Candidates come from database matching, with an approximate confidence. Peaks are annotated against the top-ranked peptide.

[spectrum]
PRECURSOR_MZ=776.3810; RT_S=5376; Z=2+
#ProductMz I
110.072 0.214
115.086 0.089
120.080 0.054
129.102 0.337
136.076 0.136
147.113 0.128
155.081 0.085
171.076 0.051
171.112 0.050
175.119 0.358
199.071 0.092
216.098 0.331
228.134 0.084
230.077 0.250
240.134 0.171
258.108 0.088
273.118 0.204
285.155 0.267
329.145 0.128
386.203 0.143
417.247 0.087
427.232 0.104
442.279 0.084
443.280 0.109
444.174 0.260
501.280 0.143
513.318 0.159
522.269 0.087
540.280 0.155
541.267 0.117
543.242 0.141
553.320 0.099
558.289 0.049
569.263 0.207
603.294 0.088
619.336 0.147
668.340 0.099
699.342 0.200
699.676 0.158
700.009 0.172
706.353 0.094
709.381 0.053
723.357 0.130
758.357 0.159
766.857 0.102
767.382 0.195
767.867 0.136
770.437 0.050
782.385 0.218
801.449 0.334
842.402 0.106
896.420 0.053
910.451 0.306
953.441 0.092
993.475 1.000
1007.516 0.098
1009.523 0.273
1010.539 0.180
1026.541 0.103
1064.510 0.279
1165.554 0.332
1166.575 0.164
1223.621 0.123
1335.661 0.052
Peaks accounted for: Imm-H 110.07 | y1 175.12 | b2 230.08 | b3 329.15 | b4 444.17 | b5 543.24 | y5 553.32 | y11-H2O++ 603.29 | y6 668.34 | parent-H2O++ 767.38 | parent-NH3++ 767.87 | y7 782.39 | y8 910.45 | y9 1009.52 | y11 1223.62
Assignment: [Carbamidomethyl]-GDVDVVQNDGHALR, more likely than not
Precursor neutral mass: 1550.747 Da

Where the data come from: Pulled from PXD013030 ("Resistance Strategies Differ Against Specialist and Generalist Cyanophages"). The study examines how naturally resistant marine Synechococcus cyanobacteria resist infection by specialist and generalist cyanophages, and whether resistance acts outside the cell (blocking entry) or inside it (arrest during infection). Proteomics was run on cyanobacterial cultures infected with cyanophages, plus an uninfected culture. Sample details: organism: Synechococcus; treatment: cyanophage infection. Digestion of the proteins employed trypsin. Run on Q Exactive, fragmented with HCD.